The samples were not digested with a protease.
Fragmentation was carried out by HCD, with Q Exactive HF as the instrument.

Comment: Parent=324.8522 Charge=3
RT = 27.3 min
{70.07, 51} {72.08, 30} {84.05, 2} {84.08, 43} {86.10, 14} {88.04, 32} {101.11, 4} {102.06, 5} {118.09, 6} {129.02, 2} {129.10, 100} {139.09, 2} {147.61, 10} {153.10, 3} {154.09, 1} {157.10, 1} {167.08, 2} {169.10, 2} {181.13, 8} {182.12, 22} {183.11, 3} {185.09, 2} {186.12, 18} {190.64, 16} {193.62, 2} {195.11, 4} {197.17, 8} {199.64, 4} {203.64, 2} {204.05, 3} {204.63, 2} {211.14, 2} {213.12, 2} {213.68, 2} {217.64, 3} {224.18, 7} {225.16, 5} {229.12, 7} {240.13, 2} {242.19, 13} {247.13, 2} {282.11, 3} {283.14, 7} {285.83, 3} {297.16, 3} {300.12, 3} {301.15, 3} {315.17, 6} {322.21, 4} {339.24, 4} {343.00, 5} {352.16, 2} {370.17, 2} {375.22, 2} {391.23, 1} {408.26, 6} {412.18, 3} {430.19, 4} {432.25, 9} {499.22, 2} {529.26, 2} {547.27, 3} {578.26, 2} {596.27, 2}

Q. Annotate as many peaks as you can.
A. 118.09 y1, 247.13 y2, 375.22 y3, 432.25 y4, 547.27 y5, 242.19 b2, 339.24 b3, 229.12 y2-H2O, 529.26 y5-H2O, 224.18 b2-H2O, 225.16 b2-NH3, 322.21 b3-NH3, 408.26 b4-H2O, 204.63 b4-H2O++, 101.11 a1, 282.11 int(PSD-H2O), 297.16 int(GKE-H2O), 300.12 int(PSD), 301.15 int(DGK), 315.17 int(GKE), 430.19 int(DGKE), 70.07 imm P, 72.08 imm V, 84.05 imm E-H2O, 84.08 imm K-NH3, 86.10 imm L/I, 88.04 imm D, 102.06 imm E

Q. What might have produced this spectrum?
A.
1) KLPSDGKEV [0.99]

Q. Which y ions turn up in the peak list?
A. y1, y2, y3, y4 and y5.

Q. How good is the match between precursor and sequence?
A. Calculation gives m/z 324.8502, hence an error of +6.2 ppm.

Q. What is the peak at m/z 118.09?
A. For m/z 118.09, the assignment is y1: the last residue (V), charge 1+.